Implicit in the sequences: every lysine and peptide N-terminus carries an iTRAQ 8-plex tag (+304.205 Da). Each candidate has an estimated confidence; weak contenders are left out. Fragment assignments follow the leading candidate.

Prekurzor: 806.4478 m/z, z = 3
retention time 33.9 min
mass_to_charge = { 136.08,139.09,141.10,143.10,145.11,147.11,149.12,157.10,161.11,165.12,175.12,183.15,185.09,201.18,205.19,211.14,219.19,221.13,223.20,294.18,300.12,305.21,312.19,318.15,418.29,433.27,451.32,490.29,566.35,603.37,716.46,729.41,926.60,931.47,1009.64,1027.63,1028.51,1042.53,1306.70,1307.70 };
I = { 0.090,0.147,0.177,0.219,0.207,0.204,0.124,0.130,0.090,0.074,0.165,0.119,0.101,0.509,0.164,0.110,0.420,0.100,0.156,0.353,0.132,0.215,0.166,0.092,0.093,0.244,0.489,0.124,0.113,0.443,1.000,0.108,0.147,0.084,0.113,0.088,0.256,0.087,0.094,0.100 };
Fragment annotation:
  451.32 y1 +K
  1042.53 y6
  433.27 b1 +Q
  490.29 b2 +G
  603.37 b3 +L
  716.46 b4 +L
  926.60 b6 +PL
  1009.64 b7-H2O
  294.18 int. PLT-H2O
  300.12 int. PSD
  312.19 int. PLT
  136.08 immonium Y
  305.21 whole tag
Interpretation: QGLLPLTFSNPSDYEK
Confidence: 90%
Modified residues: only the fixed ones | Formula: C96[13C]14H173N25[15N]2O33 | Calculated monoisotopic mass: 2416.3099 Da | Explained intensity: 46% | Bond coverage: 7 of 15 | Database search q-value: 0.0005 | Precursor neutral mass: 2416.322 Da | Stretches of unproven order: P5-L6, T7-N10, P11-E15

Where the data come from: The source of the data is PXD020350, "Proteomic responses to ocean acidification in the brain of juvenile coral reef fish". The biological material was derived from Acanthochromis polyacanthus. Sample details: material: whole brain; time: juvenile, 5 weeks old; extract: protein, tryptic peptides, SCX fractionated; mixed channels: control and elevated CO2 (short-term, long-term, inter-generational) for sensitive and tolerant parental phenotypes. The proteins had been digested by trypsin. Instrument = Q Exactive HF.